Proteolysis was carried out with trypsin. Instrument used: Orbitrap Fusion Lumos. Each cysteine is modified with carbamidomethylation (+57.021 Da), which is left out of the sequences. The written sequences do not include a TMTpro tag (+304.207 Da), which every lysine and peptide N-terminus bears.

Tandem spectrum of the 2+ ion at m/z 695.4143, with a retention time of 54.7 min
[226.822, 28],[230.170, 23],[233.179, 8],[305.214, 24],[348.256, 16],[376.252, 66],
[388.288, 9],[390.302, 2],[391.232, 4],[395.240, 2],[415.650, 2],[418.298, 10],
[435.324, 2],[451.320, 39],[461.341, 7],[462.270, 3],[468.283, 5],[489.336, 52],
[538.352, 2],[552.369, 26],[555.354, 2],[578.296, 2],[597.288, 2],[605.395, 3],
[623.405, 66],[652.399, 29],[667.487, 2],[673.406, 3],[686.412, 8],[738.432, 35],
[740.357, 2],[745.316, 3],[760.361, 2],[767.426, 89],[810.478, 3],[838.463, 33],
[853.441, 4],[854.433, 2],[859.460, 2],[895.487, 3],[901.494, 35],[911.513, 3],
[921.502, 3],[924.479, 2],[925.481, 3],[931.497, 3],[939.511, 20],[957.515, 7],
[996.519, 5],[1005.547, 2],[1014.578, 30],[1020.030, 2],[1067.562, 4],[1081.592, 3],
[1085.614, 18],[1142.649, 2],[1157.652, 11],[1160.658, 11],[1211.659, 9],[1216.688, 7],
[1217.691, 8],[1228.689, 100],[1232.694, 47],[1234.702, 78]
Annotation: y1 (451.320) | y2 (552.369) | y3 (623.405) | y4 (738.432) | y5 (901.494) | y6 (1014.578) | b1 (376.252) | b2 (489.336) | b3 (652.399) | b4 (767.426) | b5 (838.463) | b6 (939.511) | y3-H2O (605.395) | b6-H2O (921.502) | a1 (348.256) | a2 (461.341) | a6 (911.513) | precursor-H2O^2+ (686.412) | intact tag (305.214)
Possible peptides:
* ALYDATK - confident, 99%
PTMs: only the fixed ones
Molecular formula: C51[13C]14H106N10[15N]4O18
Monoisotopic mass: 1388.8161 Da
Backbone bonds with an ion: 6 of 6
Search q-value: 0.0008
Measured neutral mass: 1388.814 Da